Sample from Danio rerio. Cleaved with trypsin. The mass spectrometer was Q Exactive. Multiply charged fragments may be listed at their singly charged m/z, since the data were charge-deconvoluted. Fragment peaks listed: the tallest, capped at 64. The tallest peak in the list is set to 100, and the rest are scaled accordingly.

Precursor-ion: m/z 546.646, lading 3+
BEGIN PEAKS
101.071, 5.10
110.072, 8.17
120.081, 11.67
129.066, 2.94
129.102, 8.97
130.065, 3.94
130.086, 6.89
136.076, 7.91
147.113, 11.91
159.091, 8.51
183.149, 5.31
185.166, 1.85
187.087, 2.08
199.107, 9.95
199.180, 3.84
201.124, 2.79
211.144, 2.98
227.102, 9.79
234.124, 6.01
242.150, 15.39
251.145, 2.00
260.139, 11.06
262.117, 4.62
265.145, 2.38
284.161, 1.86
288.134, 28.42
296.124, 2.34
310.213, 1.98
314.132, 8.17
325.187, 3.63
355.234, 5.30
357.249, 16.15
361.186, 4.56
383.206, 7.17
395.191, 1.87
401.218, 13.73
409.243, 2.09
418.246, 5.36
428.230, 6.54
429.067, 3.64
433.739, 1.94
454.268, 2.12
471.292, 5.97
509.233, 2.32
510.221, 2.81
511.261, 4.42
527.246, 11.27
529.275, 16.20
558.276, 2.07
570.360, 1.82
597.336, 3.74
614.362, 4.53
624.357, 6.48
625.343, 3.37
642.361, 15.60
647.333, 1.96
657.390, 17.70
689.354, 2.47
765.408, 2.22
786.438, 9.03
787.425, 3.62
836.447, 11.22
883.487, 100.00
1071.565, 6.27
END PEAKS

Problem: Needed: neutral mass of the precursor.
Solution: That works out to 1636.916 Da: (m/z − 1.00728) × 3.

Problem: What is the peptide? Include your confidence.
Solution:
* TWLQLIPESVNPLK [near certain]

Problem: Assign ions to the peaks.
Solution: immonium Q = 101.071 | y1-H2O = 129.102 | y1-NH3 = 130.086 | y1 = 147.113 | immonium W = 159.091 | int(IP-CO) = 183.149 | int(PE-CO) = 199.107 | int(IP) = 211.144 | int(PE) = 227.102 | int(LQ) = 242.150 | a2 = 260.139 | b2 = 288.134 | int(PES-H2O) = 296.124 | int(PES) = 314.132 | int(NPL) = 325.187 | int(LQL) = 355.234 | y3 = 357.249 | b3-H2O = 383.206 | b3 = 401.218 | int(WLQ) = 428.230 | y8-NH3^2+ = 433.739 | y4-NH3 = 454.268 | y4 = 471.292 | b4-H2O = 511.261 | int(PESVN) = 527.246 | b4 = 529.275 | y5 = 570.360 | a5 = 614.362 | b5 = 642.361 | y6 = 657.390 | y7 = 786.438 | y8 = 883.487

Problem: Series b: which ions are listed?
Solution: b2, b3, b4 and b5.

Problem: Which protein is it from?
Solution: Cytoplasmic dynein 1 heavy chain 1 (dync1h1, Q2LEK1), residues 4384 to 4397.